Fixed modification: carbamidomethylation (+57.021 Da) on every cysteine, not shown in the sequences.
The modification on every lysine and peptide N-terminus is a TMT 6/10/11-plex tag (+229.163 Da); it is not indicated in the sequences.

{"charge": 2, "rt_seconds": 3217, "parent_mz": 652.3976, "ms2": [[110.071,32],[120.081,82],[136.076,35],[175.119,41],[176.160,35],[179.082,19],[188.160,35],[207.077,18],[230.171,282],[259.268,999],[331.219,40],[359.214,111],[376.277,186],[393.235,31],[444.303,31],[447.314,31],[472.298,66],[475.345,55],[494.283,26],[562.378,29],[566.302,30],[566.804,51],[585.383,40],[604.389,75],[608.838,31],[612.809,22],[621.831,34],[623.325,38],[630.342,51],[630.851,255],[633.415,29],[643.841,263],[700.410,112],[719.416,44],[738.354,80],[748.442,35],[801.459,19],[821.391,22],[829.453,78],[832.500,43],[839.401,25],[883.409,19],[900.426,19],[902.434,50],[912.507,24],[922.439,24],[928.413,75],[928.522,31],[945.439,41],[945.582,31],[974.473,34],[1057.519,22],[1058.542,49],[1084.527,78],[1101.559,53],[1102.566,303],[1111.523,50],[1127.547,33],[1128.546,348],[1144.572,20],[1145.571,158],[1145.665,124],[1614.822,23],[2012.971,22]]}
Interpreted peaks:
- y1 +K, 376.277
- y2 +V, 475.345
- y3 +E, 604.389
- y4 +D, 719.416
- y5 +I, 832.500
- y6 +I, 945.582
- b1 +E, 359.214
- b2 +I, 472.298
- b3 +I, 585.383
- b4 +D, 700.410
- b5 +E, 829.453
- b6 +V, 928.522
- a1, 331.219
- a2, 444.303
- a5, 801.459
- cleaved tag, 230.171
Matches:
1) EIIDEVK - 95%
Mods: only the fixed ones; Share of listed intensity explained: 24%; Backbone bonds with an ion: 6 of 6; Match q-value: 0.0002; Protein's organism: Bacillus subtilis; Observed mass: 1302.781 Da; Residues whose order the peaks leave open: none

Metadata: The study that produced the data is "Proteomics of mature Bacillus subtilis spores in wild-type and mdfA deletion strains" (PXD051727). Species: Bacillus subtilis PY79. Sample conditions: strain: PY79; material: mature spores; extract: high pH reversed-phase peptide fraction; fraction: 2. Protein digestion was performed with trypsin. Acquisition instrument: Orbitrap Fusion.